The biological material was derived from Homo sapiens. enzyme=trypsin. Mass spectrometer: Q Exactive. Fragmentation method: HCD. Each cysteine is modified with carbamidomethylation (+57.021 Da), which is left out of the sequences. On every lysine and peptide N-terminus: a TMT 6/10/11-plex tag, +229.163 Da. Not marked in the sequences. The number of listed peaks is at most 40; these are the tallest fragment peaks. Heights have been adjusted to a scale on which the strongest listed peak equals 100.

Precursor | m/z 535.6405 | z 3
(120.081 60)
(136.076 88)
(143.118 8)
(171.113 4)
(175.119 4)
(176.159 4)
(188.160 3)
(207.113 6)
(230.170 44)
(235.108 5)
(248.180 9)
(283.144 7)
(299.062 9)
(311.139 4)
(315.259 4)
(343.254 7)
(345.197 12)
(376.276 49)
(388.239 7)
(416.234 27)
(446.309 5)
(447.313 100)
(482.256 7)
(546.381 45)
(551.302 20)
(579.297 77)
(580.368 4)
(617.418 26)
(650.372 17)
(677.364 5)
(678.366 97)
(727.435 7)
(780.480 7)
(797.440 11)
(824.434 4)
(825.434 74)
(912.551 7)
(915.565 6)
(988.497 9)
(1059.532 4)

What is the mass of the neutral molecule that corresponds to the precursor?
1603.900 Da, obtained as 3 × (m/z − 1.00728).

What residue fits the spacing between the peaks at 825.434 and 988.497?
A gap of 163.063 fits tyrosine (Y), residue mass 163.063.

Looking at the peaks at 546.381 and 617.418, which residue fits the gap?
They sit 71.037 apart, and that matches alanine (A) (residue mass 71.037).

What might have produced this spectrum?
{"DAYVFYAVAK": "firm, 99%"}

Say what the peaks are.
F immonium = 120.081, Y immonium = 136.076, AV-CO internal = 143.118, AV internal = 171.113, AY-CO internal = 207.113, whole tag = 230.170, AY internal = 235.108, FY-CO internal = 283.144, FY internal = 311.139, b1 = 345.197, y1 = 376.276, a2 = 388.239, b2 = 416.234, y2 = 447.313, y3 = 546.381, a3 = 551.302, b3 = 579.297, y4 = 617.418, a4 = 650.372, b4 = 678.366, y5 = 780.480, a5 = 797.440, b5 = 825.434, b6 = 988.497, b7 = 1059.532

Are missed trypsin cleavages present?
None.